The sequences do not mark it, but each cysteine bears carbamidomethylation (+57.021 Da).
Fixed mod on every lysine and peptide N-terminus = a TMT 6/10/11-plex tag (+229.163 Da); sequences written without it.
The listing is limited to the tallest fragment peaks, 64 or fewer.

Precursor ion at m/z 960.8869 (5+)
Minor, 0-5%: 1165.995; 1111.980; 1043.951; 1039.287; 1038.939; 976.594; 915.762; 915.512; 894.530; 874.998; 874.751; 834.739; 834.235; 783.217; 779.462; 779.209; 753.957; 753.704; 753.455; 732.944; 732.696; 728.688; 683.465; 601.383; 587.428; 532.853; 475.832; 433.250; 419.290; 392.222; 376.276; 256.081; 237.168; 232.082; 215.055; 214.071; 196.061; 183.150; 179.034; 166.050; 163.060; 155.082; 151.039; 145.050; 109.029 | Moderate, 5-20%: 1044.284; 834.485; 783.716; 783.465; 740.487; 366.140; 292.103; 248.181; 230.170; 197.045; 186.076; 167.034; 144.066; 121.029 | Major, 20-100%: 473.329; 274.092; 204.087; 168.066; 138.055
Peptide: no confident match

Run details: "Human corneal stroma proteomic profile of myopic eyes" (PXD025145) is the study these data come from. The sample was obtained from Homo sapiens. Experimental condition: run type: fraction series; material: corneal stroma tissue (surgical lenticule); clinical group: myopia; tmt channels: low myopia (3 pools) and high myopia (3 pools); fraction: fraction 14. The peptides come from proteins digested with trypsin. MS/MS on Q Exactive, fragmentation by HCD.